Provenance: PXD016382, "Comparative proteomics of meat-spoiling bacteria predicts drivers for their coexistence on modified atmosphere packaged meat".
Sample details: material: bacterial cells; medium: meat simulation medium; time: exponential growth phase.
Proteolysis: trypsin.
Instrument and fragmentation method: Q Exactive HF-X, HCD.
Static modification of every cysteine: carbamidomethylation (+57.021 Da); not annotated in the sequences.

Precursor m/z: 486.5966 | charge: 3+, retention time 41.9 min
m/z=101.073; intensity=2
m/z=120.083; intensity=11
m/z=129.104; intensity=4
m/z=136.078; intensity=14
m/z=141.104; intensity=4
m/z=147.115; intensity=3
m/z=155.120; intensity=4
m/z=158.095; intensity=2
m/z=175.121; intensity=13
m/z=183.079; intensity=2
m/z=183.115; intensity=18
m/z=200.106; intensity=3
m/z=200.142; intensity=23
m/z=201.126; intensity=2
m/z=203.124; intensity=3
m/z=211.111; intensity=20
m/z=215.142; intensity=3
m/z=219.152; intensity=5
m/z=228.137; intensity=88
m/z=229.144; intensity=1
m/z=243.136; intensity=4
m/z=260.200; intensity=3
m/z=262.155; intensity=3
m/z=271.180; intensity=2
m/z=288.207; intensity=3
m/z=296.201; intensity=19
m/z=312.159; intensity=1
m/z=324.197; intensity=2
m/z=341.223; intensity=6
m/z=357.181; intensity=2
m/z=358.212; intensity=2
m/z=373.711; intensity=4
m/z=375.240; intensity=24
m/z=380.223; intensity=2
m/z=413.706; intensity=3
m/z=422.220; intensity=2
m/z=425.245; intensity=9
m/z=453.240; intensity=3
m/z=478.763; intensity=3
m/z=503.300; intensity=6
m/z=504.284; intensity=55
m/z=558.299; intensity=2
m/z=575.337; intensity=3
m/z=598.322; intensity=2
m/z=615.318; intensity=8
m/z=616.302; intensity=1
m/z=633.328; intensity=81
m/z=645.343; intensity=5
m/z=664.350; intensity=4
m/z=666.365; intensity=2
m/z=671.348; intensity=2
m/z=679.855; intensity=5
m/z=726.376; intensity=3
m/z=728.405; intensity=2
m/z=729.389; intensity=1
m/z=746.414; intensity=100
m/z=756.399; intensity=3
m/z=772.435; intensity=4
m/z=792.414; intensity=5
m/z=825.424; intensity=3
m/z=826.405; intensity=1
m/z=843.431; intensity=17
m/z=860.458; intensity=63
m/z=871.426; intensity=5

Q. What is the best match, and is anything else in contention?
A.
1. VYRPEFYQISR [almost certain]

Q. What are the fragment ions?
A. 101.073 is Q immonium, 120.083 is F immonium, 136.078 is Y immonium, 158.095 is y1-NH3, 175.121 is y1, 262.155 is y2, 358.212 is y3-NH3, 375.240 is y3, 503.300 is y4, 598.322 is y9++, 633.328 is b10-H2O++, 645.343 is b5, 666.365 is y5, 671.348 is y10-NH3++, 679.855 is y10++, 729.389 is p++, 792.414 is b6
Another precursor seems to contribute: INIEESIR (2+, m/z 487.28): 228.137 is b2, 288.207 is y2, 341.223 is b3, 504.284 is y4, 746.414 is y6, 860.458 is y7